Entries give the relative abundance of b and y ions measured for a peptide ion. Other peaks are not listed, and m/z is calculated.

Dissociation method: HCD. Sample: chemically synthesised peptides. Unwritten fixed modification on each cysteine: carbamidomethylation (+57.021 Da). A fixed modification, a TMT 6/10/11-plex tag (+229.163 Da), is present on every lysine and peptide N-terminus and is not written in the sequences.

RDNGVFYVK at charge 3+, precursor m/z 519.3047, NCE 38
193.639 20 b1(2+)
238.176 40 y2(2+)
251.153 220 b2(2+)
308.174 90 b3(2+)
336.685 310 b4(2+)
376.276 999 y1
386.219 270 b5(2+)
459.753 390 b6(2+)
475.344 789 y2
501.298 30 b2
541.285 240 b7(2+)
590.819 70 b8(2+)
638.407 599 y3
672.363 70 b4
771.431 160 b5
785.476 300 y4
918.500 120 b6
1081.563 50 b7

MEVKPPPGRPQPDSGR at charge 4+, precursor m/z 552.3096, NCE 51
175.119 470 y1
232.140 80 y2
319.172 999 y3
361.211 290 b1
378.685 10 y7(2+)
434.199 70 y4
473.793 629 b4(2+)
490.253 829 b2
522.320 80 b5(2+)
531.252 280 y5
533.773 40 y10(2+)
582.299 60 y11(2+)
589.322 260 b3
619.373 20 b7(2+)
630.826 70 y12(2+)
659.311 30 y6
756.363 300 y7
946.580 20 b4
1260.644 10 y12

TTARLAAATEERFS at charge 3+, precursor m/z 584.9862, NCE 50
106.050 91 y1
253.118 257 y2
330.206 484 b4(2+)
331.218 560 b1
334.156 30 y5(2+)
386.748 61 b5(2+)
409.219 303 y3
422.266 151 b6(2+)
432.266 999 b2
457.785 288 b7(2+)
493.303 272 b8(2+)
503.303 575 b3
538.262 500 y4
543.827 136 b9(2+)
608.348 182 b10(2+)
667.305 121 y5
672.870 76 b11(2+)
768.352 166 y6
839.389 106 y7
910.427 151 y8
981.464 182 y9
1094.548 91 y10

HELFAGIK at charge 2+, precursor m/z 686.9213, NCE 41
367.229 639 b1
376.276 719 y1
489.360 120 y2
496.272 999 b2
546.381 360 y3
609.356 480 b3
617.418 340 y4
756.424 300 b4
764.487 220 y5
827.461 120 b5
877.571 190 y6
884.483 170 b6
997.567 50 b7
1006.613 80 y7

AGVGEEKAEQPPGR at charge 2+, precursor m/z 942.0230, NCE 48
175.119 639 y1
232.140 70 y2
301.207 340 b1
329.193 280 y3
358.229 639 b2
426.246 999 y4
457.297 350 b3
514.319 180 b4
554.305 250 y5
556.325 70 y8(2+)
643.361 280 b5
665.374 130 b9(2+)
729.404 120 b10(2+)
754.384 110 y7
772.404 250 b6
1129.662 90 b7

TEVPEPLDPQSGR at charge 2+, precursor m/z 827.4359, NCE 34
175.119 50 y1
232.140 20 y2
319.172 20 y3
331.218 80 b1
460.260 450 b2
544.284 999 y5
559.329 200 b3
656.382 20 b4
785.424 90 b5
869.448 60 y8
1095.543 80 y10
1110.588 80 b8
1194.611 20 y11

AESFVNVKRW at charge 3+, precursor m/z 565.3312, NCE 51
205.097 30 y1
301.207 300 b1
361.198 100 y2
430.250 729 b2
517.282 999 b3
664.350 559 b4
763.419 170 b5
877.462 180 b6
931.568 30 y5
976.530 20 b7
1030.636 20 y6

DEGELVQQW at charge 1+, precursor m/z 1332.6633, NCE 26
205.097 10 y1
345.197 60 b1
461.214 20 y3
474.240 110 b2
531.261 30 b3
660.304 280 b4
773.388 579 b5
872.456 999 b6
988.473 20 y8
1000.515 719 b7
1128.573 709 b8

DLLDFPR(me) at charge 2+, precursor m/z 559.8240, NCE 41
189.135 599 y1
286.187 190 y2
345.197 559 b1
433.256 899 y3
458.281 360 b2
548.283 40 y4
571.365 180 b3
661.367 40 y5
686.392 999 b4
774.451 110 y6
833.461 90 b5

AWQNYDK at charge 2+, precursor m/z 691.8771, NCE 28
301.207 490 b1
376.276 999 y1
487.287 220 b2
491.303 120 y2
541.777 10 y6(2+)
615.345 200 b3
654.366 120 y3
729.388 110 b4
768.409 200 y4
892.451 50 b5
896.468 130 y5
1007.478 400 b6
1082.547 160 y6

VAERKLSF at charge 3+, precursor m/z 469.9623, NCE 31
166.086 999 y1
253.118 656 y2
329.239 250 b1
343.213 281 b4(2+)
400.276 624 b2
440.284 624 y5(2+)
529.318 780 b3
540.324 656 y7(2+)
723.460 375 y4

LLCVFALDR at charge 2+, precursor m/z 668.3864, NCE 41
175.119 999 y1
290.146 70 y2
343.254 430 b1
403.230 40 y3
456.338 250 b2
474.267 70 y4
616.369 460 b3
621.336 80 y5
715.437 360 b4
720.404 60 y6
862.506 190 b5
880.435 100 y7
933.543 100 b6
993.519 140 y8
1046.627 10 b7
1161.654 50 b8